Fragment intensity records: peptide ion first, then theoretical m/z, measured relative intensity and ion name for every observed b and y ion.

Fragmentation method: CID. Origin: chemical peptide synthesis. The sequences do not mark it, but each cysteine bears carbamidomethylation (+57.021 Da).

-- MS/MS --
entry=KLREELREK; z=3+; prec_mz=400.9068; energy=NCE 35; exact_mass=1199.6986
147.113 [860] y1
242.186 [323] b2
264.169 [215] b4^2
273.174 [3872] y4^2
276.155 [107] y2
328.690 [538] b5^2
337.695 [752] y5^2
385.232 [1398] b6^2
432.257 [107] y3
463.283 [430] b7^2
480.267 [1290] y7^2
527.330 [2473] b4
527.804 [6557] b8^2
536.809 [9999] y8^2
545.341 [215] y4
656.373 [430] b5

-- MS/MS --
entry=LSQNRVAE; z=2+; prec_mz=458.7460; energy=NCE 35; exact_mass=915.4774
148.060 [3784] y1
201.123 [9189] b2
219.098 [9189] y2
294.659 [540] y5^2
318.166 [1081] y3
329.182 [1892] b3
349.701 [5136] b6^2
358.688 [9457] y6^2
385.219 [9999] b7^2
402.204 [3242] y7^2
443.225 [1892] b4
474.267 [1351] y4
588.310 [6757] y5
599.326 [3242] b5
698.394 [9730] b6
716.369 [9999] y6
769.432 [8378] b7
803.401 [4055] y7

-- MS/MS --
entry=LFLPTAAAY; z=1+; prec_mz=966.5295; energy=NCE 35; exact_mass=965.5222
395.193 [100] y4
471.297 [300] b4
572.344 [200] b5
593.293 [8300] y6
643.381 [2800] b6
706.377 [3200] y7
714.419 [5400] b7
785.456 [9999] b8